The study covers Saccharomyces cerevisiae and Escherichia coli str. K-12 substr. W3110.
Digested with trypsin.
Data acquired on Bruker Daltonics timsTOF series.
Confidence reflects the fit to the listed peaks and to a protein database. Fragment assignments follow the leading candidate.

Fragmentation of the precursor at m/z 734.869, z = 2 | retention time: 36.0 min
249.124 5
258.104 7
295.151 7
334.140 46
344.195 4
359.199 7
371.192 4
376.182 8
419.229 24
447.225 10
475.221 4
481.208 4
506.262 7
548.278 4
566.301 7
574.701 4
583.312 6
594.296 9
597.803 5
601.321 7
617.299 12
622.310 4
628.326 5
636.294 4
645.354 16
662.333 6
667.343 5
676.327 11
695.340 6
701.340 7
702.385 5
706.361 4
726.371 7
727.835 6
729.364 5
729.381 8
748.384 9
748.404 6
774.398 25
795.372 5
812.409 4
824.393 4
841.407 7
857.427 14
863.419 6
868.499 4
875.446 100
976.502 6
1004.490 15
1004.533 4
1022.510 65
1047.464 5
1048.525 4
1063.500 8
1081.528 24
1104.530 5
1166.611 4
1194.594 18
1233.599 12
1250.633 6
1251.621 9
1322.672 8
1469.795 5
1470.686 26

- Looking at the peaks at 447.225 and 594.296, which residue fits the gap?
  The separation is 147.071, consistent with phenylalanine (F) at residue mass 147.068.

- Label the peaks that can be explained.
  645.354 [y5] | 774.398 [y6] | 875.446 [y7] | 1022.510 [y8] | 1250.633 [y10] | 334.140 [b3] | 447.225 [b4] | 594.296 [b5] | 695.340 [b6] | 824.393 [b7] | 1081.528 [b9] | 1194.594 [b10] | 597.803 [b10^2] | 1322.672 [b11] | 258.104 [y2-NH3] | 371.192 [y3-NH3] | 628.326 [y5-NH3] | 857.427 [y7-H2O] | 1004.490 [y8-H2O] | 1233.599 [y10-NH3] | 617.299 [y10-NH3^2] | 1063.500 [b9-H2O] | 419.229 [a4] | 566.301 [a5] | 667.343 [a6] | 1166.611 [a10] | 249.124 [FT internal] | 506.262 [FTEK internal]

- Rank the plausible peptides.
  FADLFTEKELQQ
P(correct): 0.99
Not ruled out: none

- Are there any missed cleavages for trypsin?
  The chain stayed uncut after K8, which makes 1.

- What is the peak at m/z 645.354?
  m/z 645.354 = y5; the last 5 residues (KELQQ), charge 1+.